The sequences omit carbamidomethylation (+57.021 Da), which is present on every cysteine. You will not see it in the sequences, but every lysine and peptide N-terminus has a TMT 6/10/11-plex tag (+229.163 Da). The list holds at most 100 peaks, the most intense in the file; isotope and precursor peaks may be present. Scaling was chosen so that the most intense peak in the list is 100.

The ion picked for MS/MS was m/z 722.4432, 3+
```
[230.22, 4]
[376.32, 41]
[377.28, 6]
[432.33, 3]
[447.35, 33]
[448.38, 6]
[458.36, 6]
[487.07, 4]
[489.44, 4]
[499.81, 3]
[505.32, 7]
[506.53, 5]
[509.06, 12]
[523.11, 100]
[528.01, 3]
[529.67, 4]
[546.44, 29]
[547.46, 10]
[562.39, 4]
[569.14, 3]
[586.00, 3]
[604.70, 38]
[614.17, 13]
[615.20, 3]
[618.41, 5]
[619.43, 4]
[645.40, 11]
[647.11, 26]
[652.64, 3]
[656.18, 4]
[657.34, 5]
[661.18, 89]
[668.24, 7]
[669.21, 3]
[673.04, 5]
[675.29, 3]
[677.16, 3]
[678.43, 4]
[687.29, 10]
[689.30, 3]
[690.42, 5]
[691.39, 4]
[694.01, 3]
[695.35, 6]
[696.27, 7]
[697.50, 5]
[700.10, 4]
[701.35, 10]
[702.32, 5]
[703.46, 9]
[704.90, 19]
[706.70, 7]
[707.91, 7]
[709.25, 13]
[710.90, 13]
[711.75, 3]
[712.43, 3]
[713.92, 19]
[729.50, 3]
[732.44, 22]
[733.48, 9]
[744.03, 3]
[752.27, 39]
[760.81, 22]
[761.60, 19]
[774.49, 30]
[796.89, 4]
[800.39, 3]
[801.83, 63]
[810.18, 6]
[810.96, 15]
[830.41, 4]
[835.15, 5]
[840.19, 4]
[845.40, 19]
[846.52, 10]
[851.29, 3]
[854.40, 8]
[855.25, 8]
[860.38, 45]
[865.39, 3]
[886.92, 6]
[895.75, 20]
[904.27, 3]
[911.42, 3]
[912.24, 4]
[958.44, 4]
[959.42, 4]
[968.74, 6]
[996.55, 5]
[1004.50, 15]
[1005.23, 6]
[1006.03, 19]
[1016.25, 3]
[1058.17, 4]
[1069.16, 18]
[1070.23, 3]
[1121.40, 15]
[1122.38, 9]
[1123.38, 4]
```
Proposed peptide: LDKNDYIISVVAK - 99%
Mods: only the fixed ones
Calculated mass: 2164.3076 Da
Share of listed intensity explained: 50%
Cleavages seen: 9 of 12
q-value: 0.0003
Protein match: Leukemia inhibitory factor receptor (LIFR, P42702)
Location: 598-610
Species: Homo sapiens
Measured neutral mass: 2164.308 Da
Order taken from the database: L1-D2, K3-D5
Labelled peaks: {"376.32": "y1", "377.28": "y1+i", "447.35": "y2", "448.38": "y2+i", "458.36": "b2", "523.11": "b5²⁺", "546.44": "y3", "547.46": "y3+i", "604.70": "b6²⁺", "645.40": "y4", "661.18": "b7²⁺", "732.44": "y5", "733.48": "y5+i", "760.81": "b9²⁺", "801.83": "b10-H2O²⁺ or b10-NH3²⁺", "810.96": "b10²⁺", "845.40": "y6 or y11-H2O²⁺", "860.38": "b11²⁺", "895.75": "b12²⁺"}

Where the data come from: The biological source of the sample is Homo sapiens. Conditions of this sample: run type: fraction series; material: hiPSC-derived pancreatic endocrine cells and adult pancreatic islets (mixed in TMT pool); extract: basic pH reversed-phase peptide fraction. The proteins underwent trypsin digestion. Spectra were acquired by CID fragmentation; the instrument was Orbitrap Fusion. Low-resolution MS/MS; allow 0.5 m/z on fragment masses.